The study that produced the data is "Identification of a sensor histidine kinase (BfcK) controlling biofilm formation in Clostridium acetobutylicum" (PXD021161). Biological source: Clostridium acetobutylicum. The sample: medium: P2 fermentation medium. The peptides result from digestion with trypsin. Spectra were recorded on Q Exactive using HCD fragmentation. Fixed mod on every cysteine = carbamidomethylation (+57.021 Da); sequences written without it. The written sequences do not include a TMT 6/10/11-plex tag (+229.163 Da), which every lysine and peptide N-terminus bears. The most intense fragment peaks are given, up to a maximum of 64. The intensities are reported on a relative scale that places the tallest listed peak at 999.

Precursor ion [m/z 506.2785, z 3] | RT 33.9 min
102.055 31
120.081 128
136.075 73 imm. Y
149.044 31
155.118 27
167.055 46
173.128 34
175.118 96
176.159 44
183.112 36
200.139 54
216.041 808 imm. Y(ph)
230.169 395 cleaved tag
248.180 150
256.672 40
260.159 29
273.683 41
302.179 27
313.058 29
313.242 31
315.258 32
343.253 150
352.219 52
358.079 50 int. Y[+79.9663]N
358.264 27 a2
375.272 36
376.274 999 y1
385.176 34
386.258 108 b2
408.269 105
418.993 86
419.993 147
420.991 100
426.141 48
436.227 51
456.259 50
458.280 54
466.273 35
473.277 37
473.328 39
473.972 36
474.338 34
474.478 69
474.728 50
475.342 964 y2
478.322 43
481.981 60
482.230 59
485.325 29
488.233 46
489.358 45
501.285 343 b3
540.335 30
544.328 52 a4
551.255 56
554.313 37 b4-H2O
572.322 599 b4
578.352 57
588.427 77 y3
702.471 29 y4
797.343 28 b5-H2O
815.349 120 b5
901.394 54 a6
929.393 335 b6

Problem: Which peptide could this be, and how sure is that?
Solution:
#1 GVDAY[+79.9663]NIVK: 99%

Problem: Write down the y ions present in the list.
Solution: y1, y2, y3 and y4.

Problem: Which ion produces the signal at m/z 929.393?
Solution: m/z 929.393 = b6; the first 6 residues (GVDAYN), charge 1+.

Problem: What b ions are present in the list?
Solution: b2, b3, b4, b5 and b6.

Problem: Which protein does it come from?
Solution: GGGtGRT protein (CA_C2564, Q97G10), residues 37 to 45.